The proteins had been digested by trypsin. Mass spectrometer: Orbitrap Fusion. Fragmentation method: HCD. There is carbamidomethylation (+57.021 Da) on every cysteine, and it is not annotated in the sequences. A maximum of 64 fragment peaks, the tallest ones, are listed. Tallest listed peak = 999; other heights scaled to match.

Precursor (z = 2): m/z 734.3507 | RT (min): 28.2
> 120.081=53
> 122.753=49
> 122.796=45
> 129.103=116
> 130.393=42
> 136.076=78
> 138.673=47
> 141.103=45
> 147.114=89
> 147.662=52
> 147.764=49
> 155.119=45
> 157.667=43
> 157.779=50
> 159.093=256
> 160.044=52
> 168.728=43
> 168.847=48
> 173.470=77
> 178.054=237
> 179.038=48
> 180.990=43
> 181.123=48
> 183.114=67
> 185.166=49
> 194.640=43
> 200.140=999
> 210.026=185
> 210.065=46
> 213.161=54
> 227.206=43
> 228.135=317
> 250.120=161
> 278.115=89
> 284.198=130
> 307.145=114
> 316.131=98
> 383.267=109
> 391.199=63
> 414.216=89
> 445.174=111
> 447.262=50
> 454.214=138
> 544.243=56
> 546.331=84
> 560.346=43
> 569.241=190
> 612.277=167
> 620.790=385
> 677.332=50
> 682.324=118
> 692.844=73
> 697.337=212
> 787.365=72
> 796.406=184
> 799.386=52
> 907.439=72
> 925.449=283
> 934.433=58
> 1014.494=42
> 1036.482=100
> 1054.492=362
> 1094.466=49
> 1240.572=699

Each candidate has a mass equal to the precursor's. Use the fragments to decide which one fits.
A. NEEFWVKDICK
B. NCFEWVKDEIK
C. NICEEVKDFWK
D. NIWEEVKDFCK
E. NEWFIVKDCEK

D

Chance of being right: 99%
Marked peaks:
ion	m/z
y1 +K	147.114
y2 +C	307.145
y3 +F	454.214
y4 +D	569.241
y5 +K	697.337
y6 +V	796.406
y7 +E	925.449
y8 +E	1054.492
y9 +W	1240.572
y9^2+	620.790
y10^2+ +I	677.332
b2 +NI	228.135
b3 +W	414.216
b8	1014.494
y1-18	129.103
y7-18	907.439
y8-18	1036.482
y9-17^2+	612.277
a2	200.140
internal-WE	316.131
internal-KDF	391.199
internal-WEE	445.174
internal-WEEV	544.243
imm F	120.081
imm W	159.093